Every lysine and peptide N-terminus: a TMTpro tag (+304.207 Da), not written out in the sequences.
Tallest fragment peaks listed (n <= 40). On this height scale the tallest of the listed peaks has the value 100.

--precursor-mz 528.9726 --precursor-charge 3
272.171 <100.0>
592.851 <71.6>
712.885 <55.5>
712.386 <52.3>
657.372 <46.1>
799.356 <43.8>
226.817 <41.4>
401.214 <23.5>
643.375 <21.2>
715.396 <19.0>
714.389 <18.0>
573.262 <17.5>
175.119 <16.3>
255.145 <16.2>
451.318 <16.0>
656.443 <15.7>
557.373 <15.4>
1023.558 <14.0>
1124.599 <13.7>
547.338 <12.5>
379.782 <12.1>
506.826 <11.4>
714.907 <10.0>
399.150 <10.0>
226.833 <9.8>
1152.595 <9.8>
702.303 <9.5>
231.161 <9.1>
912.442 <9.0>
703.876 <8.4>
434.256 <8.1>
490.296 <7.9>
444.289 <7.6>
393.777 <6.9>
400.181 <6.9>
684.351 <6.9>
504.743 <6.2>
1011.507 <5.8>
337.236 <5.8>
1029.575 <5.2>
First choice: RIVLPEGDEPR
Match probability: 99%
Formula: C63[13C]7H118N18[15N]2O21
Theoretical neutral mass: 1583.8956 Da
Mass error: +0.2 ppm
Share of listed intensity explained: 57%
Bonds covered: 9 of 10
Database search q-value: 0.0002
Measured neutral mass: 1583.896 Da
Peak identities: {"175.12": "y1", "231.16": "b1++", "255.15": "y2-NH3", "272.17": "y2", "337.24": "b3++", "393.78": "b4++", "399.15": "int(PEGD)", "400.18": "y7++", "401.21": "y3", "506.83": "b6++", "557.37": "b2-NH3", "573.26": "y5", "592.85": "b8++", "656.44": "b3-NH3", "657.37": "b9++", "702.30": "y6", "799.36": "y7", "912.44": "y8", "1011.51": "y9", "1124.60": "y10"}

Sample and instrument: Proteins were cut into peptides with trypsin. The mass spectrometer used for acquisition was Orbitrap Fusion Lumos.